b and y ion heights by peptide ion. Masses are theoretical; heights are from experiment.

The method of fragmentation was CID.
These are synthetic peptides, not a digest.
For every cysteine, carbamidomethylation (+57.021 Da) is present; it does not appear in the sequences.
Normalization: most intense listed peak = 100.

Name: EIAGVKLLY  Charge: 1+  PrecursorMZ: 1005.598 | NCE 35
295.165	1	y2+
314.171	1	b3+
371.193	2	b4+
408.249	1	y3+
470.261	13	b5+
536.344	17	y4+
598.356	8	b6+
635.413	4	y5+
692.434	7	y6+
711.440	57	b7+
763.471	9	y7+
824.524	100	b8+
876.555	4	y8+

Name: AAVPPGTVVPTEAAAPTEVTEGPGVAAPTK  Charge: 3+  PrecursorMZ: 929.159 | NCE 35
339.203	3	b4+
345.213	13	y3+
399.229	5	y9++
416.250	10	y4+
487.287	12	y5+
493.277	2	b6+
514.275	2	y11++
563.809	1	y12++
586.356	4	y6+
594.325	8	b7+
643.377	2	y7+
693.393	15	b8+
727.380	55	y15++
740.430	47	y8+
762.899	6	y16++
792.461	42	b9+
797.452	79	y9+
798.417	23	y17++
833.936	3	y18++
898.457	1	y19++
990.562	14	b11+
997.507	22	y21++
1027.542	43	y11+
1047.042	22	y22++
1119.604	6	b12+
1126.610	14	y12+
1147.100	4	y24++
1175.610	4	y25++
1190.642	9	b13+
1224.137	61	y26++
1255.653	6	y13+
1261.679	15	b14+
1272.663	100	y27++
1332.716	52	b15+
1356.701	3	y14+
1357.716	1	y29++
1429.769	1	b16+
1453.753	17	y15+
1524.790	3	y16+
1530.816	1	b17+
1595.828	1	y17+
1659.859	1	b18+
1758.927	1	b19+
1989.017	2	b21+

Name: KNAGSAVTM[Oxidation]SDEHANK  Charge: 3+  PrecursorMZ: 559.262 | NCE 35
166.600	1	y3++
186.106	1	b4++
235.130	3	y4++
243.145	3	b2+
261.156	7	y2+
265.140	1	b6++
299.651	3	y5++
314.182	2	b3+
332.193	7	y3+
357.164	2	y6++
365.198	3	b8++
371.204	2	b4+
400.680	6	y7++
438.716	2	b9++
458.236	4	b5+
469.252	7	y4+
474.198	9	y8++
482.232	3	b10++
524.722	30	y9++
529.273	13	b6+
574.256	3	y10++
598.294	6	y5+
604.267	2	b12++
609.775	7	y11++
628.341	22	b7+
653.291	4	y12++
672.796	12	b13++
681.801	9	y13++
708.315	16	b14++
713.321	12	y6+
717.320	20	y14++
729.389	8	b8+
765.336	42	b15++
774.341	100	y15++
800.353	24	y7+
876.424	3	b9+
947.389	7	y8+
963.456	1	b10+
1048.436	8	y9+
1078.483	2	b11+
1147.505	2	y10+
1207.526	1	b12+
1218.542	1	y11+
1305.574	1	y12+
1362.595	1	y13+

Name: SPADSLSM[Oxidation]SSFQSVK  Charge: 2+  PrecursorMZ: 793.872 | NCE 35
246.181	3	y2+
256.129	3	b3+
333.213	10	y3+
371.156	21	b4+
391.706	4	y7++
458.188	8	b5+
461.272	6	y4+
465.223	2	y8++
508.740	1	y9++
565.282	2	y10++
571.272	18	b6+
608.340	11	y5+
658.304	12	b7+
666.311	7	y12++
695.372	17	y6+
701.830	8	y13++
750.356	26	y14++
782.404	38	y7+
805.340	6	b8+
892.372	4	b9+
929.440	43	y8+
979.404	4	b10+
1016.472	100	y9+
1126.472	15	b11+
1129.556	19	y10+
1216.588	33	y11+
1254.531	11	b12+
1331.615	16	y12+
1341.563	3	b13+
1402.652	7	y13+
1440.631	11	b14+
1499.705	1	y14+

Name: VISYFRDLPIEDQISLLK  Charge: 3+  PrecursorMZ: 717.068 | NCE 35
213.160	12	b2+
260.197	4	y2+
300.192	4	b3+
351.231	1	y6++
373.281	9	y3+
383.716	1	b6++
408.745	2	y7++
441.229	6	b7++
460.313	33	y4+
463.255	1	b4+
473.266	5	y8++
497.771	13	b8++
529.808	1	y9++
546.298	32	b9++
573.397	15	y5+
578.335	100	y10++
602.840	12	b10++
634.877	8	y11++
667.361	29	b11++
692.390	1	y12++
701.456	12	y6+
724.875	1	b12++
766.425	2	b6+
770.441	8	y13++
788.904	22	b13++
816.483	38	y7+
845.446	29	b14++
881.452	17	b7+
888.962	8	b15++
945.504	75	b16++
945.525	75	y8+
994.536	82	b8+
1025.565	26	y17++
1058.609	14	y9+
1091.588	2	b9+
1155.662	49	y10+
1204.672	8	b10+
1268.746	2	y11+
1333.715	1	b11+
1383.773	1	y12+
1448.742	1	b12+